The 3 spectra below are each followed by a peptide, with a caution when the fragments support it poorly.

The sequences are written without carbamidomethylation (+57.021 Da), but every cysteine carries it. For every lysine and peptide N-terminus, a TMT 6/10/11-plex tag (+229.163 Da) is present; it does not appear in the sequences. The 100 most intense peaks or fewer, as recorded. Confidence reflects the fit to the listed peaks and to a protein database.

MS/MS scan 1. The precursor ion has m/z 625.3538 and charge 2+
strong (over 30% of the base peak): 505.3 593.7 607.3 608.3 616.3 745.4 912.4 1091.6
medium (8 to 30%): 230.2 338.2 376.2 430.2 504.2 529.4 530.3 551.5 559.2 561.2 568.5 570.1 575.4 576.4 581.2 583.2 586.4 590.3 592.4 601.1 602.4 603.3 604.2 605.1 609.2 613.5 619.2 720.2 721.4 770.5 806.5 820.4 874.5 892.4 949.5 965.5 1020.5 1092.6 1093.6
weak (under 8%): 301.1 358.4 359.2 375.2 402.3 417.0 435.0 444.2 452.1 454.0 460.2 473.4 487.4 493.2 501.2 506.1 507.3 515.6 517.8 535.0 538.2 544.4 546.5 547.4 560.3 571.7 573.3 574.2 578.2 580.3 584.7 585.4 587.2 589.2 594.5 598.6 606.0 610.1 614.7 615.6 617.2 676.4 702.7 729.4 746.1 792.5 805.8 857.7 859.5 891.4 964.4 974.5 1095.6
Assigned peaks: 376.2 y1 +K | 505.3 y2 +E | 721.4 y4 +TD | 820.4 y5 +V | 949.5 y6 +E | 301.1 b1 +A | 430.2 b2 +E | 529.4 b3 +V | 745.4 b5 +TD | 874.5 b6 +E | 487.4 y2-H2O | 603.3 y3-NH3 | 402.3 a2 | 501.2 a3 | 616.3 precursor-H2O^2 | 506.1 y2 13C
Interpretation: AEVTDEK
Confidence: 0.40
Other possibilities: something unlisted (prob. 0.60)

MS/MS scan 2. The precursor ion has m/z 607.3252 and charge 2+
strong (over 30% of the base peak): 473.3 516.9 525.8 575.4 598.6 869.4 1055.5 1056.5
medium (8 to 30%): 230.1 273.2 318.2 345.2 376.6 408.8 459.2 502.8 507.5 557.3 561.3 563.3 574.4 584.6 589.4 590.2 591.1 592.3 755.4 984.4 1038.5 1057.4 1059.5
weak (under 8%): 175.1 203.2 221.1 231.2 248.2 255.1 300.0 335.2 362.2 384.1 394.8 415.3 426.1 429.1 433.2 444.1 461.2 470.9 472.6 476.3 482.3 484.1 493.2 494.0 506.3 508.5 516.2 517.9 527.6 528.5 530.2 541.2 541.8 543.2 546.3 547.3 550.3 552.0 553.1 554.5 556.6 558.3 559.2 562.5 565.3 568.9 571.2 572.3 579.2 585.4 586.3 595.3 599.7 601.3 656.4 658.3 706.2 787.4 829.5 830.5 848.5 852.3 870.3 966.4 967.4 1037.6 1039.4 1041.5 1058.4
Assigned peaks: none
Interpretation: not identified

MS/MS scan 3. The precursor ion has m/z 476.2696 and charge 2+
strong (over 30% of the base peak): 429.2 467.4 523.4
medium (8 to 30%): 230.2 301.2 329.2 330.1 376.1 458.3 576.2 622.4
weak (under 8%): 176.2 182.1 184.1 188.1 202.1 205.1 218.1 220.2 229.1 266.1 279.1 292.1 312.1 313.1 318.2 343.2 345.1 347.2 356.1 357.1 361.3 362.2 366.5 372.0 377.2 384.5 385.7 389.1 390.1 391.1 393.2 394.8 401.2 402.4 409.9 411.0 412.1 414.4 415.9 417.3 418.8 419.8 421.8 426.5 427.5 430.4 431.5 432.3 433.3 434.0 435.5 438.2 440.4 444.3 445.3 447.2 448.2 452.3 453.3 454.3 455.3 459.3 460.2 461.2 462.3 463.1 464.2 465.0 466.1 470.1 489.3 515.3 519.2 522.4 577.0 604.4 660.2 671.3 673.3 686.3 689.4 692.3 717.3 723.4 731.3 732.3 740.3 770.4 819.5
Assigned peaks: none
Interpretation: no peptide assigned

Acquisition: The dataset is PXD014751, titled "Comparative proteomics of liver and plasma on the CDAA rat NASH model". organism=Rattus norvegicus. Conditions of this sample: strain: Han Wistar (RjHan:WI); time: 12 weeks on diet; diet: CDAA and CSAA animals mixed in one TMT plex. The protease here was trypsin. For these measurements the instrument was Orbitrap Fusion Lumos and fragmentation was done by CID. MS2 resolution: low (0.5 m/z tolerance).